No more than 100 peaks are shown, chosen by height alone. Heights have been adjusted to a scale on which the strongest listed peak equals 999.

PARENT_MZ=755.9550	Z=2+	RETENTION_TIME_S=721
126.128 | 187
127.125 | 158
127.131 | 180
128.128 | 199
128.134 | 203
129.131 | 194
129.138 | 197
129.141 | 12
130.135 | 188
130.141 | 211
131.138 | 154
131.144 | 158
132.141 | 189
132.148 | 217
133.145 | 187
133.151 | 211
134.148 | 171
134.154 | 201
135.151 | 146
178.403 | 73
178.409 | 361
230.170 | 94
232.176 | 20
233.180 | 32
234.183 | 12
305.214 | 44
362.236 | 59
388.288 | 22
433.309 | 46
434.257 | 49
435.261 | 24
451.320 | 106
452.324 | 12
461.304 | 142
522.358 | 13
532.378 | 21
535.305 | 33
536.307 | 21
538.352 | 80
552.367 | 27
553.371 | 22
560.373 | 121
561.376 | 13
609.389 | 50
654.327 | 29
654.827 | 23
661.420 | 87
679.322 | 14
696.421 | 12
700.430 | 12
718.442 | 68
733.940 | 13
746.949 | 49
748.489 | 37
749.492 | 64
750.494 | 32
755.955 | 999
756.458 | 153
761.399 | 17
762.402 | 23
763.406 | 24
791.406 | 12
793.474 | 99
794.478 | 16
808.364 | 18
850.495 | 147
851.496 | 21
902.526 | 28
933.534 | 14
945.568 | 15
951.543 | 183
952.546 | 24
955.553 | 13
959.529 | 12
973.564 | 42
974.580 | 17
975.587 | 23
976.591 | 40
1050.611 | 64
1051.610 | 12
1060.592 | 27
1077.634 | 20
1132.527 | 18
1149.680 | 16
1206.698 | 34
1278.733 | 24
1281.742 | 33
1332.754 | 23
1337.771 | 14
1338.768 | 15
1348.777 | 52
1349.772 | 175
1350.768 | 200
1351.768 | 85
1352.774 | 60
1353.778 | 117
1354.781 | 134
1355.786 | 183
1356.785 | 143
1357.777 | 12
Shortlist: {"[TMTpro]-GVVTGPSASK[TMTpro]": 0.99}
Monoisotopic mass: 1509.9012 Da; Precursor mass error: -3.8 ppm; Share of listed intensity explained: 71%; Cleavages seen: 9 of 9; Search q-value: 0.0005; Protein match: BRO1 domain-containing protein BROX (BROX, Q5VW32); Taxon: Homo sapiens; Precursor neutral mass: 1509.895 Da
What each peak is: 755.955 -> precursor++, 132.148 -> tag reporter, 133.151 -> tag reporter, 130.141 -> tag reporter, 128.134 -> tag reporter, 134.154 -> tag reporter, 128.128 -> tag reporter, 129.138 -> tag reporter, 129.131 -> tag reporter, 132.141 -> tag reporter, 130.135 -> tag reporter, 126.128 -> tag reporter, 133.145 -> tag reporter, 951.543 -> y7, 127.131 -> tag reporter, 134.148 -> tag reporter, 131.144 -> tag reporter, 127.125 -> tag reporter, 131.138 -> tag reporter, 756.458 -> precursor++ isotope, 850.495 -> y6, 135.151 -> tag reporter, 461.304 -> b2, 560.373 -> b3, 451.320 -> y1, 793.474 -> y5, 661.420 -> b4, 538.352 -> y2, 718.442 -> b5, 1050.611 -> y8, 362.236 -> b1, 609.389 -> y3, 746.949 -> precursor-H2O++, 433.309 -> a2, 305.214 -> tag ion, 973.564 -> b8, 902.526 -> b7, 1060.592 -> b9, 952.546 -> y7 isotope, 532.378 -> a3, 851.496 -> y6 isotope, 794.478 -> y5 isotope, 1149.680 -> y9, 945.568 -> a8, 933.534 -> y7-H2O, 561.376 -> b3 isotope, 955.553 -> b8-H2O, 700.430 -> b5-H2O, 696.421 -> y4, 129.141 -> tag reporter, 452.324 -> y1 isotope, 1051.610 -> y8 isotope

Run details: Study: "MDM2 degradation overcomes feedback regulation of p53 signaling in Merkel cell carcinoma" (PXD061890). The specimen is from Homo sapiens. Protease: trypsin. The peptide ions were fragmented by HCD; the mass spectrometer was Orbitrap Fusion Lumos.